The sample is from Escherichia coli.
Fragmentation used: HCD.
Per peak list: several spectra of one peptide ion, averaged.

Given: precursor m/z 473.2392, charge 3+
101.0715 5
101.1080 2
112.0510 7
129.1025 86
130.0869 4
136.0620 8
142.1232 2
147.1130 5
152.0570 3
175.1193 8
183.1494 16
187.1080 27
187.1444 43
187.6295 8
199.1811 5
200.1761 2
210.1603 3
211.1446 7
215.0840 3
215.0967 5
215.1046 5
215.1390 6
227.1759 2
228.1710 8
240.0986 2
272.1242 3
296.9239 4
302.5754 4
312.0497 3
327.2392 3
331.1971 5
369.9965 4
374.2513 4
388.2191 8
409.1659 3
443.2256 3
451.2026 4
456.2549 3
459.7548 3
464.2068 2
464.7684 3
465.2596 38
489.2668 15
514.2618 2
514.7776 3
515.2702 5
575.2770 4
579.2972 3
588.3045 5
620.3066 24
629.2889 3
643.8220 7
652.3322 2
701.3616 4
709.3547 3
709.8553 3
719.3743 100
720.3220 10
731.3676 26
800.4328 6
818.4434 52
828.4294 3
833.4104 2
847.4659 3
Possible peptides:
  NQEQAKTEDAKR (99%)
Formula: C56H96N20O23
Calculated mass: 1416.6957 Da
Matched intensity: 26%
Cleavages seen: 7 of 11
Protein: Sec-independent protein translocase protein TatA (tatA, P69428)
Protein positions: 72-83
Species: Escherichia coli
Stretches of unproven order: E3-Q4, T7-D9, A10-K11
Interpreted peaks:
101.0715 5 Q immonium
101.1080 2 K immonium
112.0510 7 ?
129.1025 86 ?
130.0869 4 ?
136.0620 8 ?
142.1232 2 ?
147.1130 5 ?
152.0570 3 ?
175.1193 8 y1+
183.1494 16 ?
187.1080 27 ?
187.1444 43 ?
187.6295 8 y3++
199.1811 5 ?
200.1761 2 ?
210.1603 3 ?
211.1446 7 ?
215.0840 3 ?
215.0967 5 ?
215.1046 5 ?
215.1390 6 ?
227.1759 2 ?
228.1710 8 ?
240.0986 2 ?
272.1242 3 ?
296.9239 4 ?
302.5754 4 ?
312.0497 3 ?
327.2392 3 ?
331.1971 5 ?
369.9965 4 ?
374.2513 4 y3+
388.2191 8 ?
409.1659 3 ?
443.2256 3 ?
451.2026 4 ?
456.2549 3 ?
459.7548 3 y8++
464.2068 2 ?
464.7684 3 ?
465.2596 38 ?
489.2668 15 ?
514.2618 2 ?
514.7776 3 y9-H2O++
515.2702 5 y9-NH3++
575.2770 4 ?
579.2972 3 y10-H2O++
588.3045 5 y10++
620.3066 24 ?
629.2889 3 ?
643.8220 7 y11-NH3++
652.3322 2 y11++
701.3616 4 y6-H2O+
709.3547 3 parent++
709.8553 3 parent++ M+1
719.3743 100 y6+
720.3220 10 ?
731.3676 26 ?
800.4328 6 ?
818.4434 52 ?
828.4294 3 ?
833.4104 2 ?
847.4659 3 y7+